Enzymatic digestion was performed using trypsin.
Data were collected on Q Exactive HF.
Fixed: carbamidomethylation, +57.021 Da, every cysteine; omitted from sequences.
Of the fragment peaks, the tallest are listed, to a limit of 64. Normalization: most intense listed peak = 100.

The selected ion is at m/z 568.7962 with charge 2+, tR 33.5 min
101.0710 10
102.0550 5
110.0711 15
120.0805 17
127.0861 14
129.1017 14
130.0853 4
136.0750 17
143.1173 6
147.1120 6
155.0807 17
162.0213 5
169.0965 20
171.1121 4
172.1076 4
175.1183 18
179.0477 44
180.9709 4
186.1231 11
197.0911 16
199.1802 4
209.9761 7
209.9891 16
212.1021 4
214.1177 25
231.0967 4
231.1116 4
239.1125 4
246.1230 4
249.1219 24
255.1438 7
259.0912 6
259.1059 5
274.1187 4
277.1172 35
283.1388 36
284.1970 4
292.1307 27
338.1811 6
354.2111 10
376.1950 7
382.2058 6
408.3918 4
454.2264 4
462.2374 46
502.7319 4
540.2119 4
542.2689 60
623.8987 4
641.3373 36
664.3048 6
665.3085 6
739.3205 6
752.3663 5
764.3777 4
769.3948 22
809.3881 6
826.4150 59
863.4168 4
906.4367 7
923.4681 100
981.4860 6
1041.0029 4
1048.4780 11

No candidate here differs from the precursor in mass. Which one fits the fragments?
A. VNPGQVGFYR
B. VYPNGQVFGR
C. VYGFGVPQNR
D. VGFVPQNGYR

A, peptide VNPGQVGFYR. Matched b and y ions per candidate: 9 for A, 1 for B, 1 for C and 2 for D.

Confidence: confident
Marked peaks: 101.0710 -> imm Q; 120.0805 -> imm F; 127.0861 -> internal PG-CO; 136.0750 -> imm Y; 155.0807 -> internal PG; 175.1183 -> y1; 186.1231 -> a2; 197.0911 -> b2-NH3; 212.1021 -> internal NP; 214.1177 -> b2; 283.1388 -> internal PGQ; 338.1811 -> y2; 382.2058 -> internal PGQV; 462.2374 -> y8²⁺; 542.2689 -> y4; 641.3373 -> y5; 752.3663 -> y6-NH3; 769.3948 -> y6; 809.3881 -> y7-NH3; 826.4150 -> y7; 906.4367 -> y8-NH3; 923.4681 -> y8